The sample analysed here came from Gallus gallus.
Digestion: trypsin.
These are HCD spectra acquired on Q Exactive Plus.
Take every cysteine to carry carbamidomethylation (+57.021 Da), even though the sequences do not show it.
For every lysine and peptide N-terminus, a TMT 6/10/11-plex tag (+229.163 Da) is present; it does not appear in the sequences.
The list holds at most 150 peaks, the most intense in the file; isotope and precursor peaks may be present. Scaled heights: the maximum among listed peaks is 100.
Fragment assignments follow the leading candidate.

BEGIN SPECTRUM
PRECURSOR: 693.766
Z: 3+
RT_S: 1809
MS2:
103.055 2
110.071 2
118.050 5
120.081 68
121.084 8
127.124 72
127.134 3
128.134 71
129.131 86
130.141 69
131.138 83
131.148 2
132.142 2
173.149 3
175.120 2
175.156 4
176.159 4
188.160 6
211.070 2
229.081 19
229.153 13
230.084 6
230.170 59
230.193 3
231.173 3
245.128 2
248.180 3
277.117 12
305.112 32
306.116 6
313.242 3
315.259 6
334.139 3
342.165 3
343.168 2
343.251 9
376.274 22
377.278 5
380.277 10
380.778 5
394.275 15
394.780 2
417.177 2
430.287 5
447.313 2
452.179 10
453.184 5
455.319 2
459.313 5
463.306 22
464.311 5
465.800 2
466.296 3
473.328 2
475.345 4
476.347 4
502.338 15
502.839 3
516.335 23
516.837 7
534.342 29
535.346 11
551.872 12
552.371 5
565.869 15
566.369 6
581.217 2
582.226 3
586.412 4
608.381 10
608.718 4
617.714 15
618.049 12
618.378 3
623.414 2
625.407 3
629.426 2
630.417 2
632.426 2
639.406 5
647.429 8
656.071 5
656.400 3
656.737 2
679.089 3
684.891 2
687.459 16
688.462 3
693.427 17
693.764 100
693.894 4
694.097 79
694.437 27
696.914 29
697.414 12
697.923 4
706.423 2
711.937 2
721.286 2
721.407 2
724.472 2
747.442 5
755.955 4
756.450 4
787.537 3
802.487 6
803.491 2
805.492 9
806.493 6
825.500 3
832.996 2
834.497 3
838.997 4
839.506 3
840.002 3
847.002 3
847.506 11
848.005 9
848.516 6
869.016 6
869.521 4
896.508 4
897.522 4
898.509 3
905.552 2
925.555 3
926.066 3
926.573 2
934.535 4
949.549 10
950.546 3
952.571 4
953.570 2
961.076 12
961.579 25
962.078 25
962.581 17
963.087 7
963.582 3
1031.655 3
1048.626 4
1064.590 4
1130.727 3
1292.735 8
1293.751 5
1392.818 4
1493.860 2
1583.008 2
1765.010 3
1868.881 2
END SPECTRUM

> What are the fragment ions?
| m/z | ion |
|---|---|
| 229.153 | y(2) +PL |
| 586.412 | y(3) +K |
| 687.459 | y(4) +T |
| 802.487 | y(5) +D |
| 949.549 | y(6) +F |
| 1048.626 | y(7) +V |
| 1292.735 | y(9) +PF |
| 825.500 | y(10)++ +K |
| 869.016 | y(11)++ +S |
| 343.251 | b(1) +L |
| 430.287 | b(2) +S |
| 787.537 | b(3) +K |
| 394.275 | b(3)++ |
| 1031.655 | b(5) +PF |
| 516.335 | b(5)++ |
| 1130.727 | b(6) +V |
| 565.869 | b(6)++ |
| 639.406 | b(7)++ +F |
| 1392.818 | b(8) +D |
| 696.914 | b(8)++ |
| 1493.860 | b(9) +T |
| 747.442 | b(9)++ |
| 315.259 | a(1) |
| 693.764 | p+++ |
| 721.407 | internal FDTK |
| 120.081 | Imm-F |
| 230.170 | tag ion |
| 127.124 | reporter ion |
| 127.134 | reporter ion |
| 128.134 | reporter ion |
| 129.131 | reporter ion |
| 130.141 | reporter ion |
| 131.138 | reporter ion |
| 131.148 | reporter ion |
| 121.084 | Imm-F M+1 |
| 132.142 | reporter ion M+1 |
| 231.173 | tag ion M+1 |
| 394.780 | b(3)++ M+1 |
| 516.837 | b(5)++ M+1 |
| 566.369 | b(6)++ M+1 |
| 688.462 | y(4) M+1 |
| 694.097 | p+++ M+1 |
| 694.437 | p+++ M+2 |
| 697.414 | b(8)++ M+1 |
| 803.491 | y(5) M+1 |
| 869.521 | y(11)++ M+1 |
| 950.546 | y(6) M+1 |

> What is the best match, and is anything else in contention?
LSKPFVFDTKPL [almost certain, 99%]

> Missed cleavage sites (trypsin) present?
Missed cleavages: none.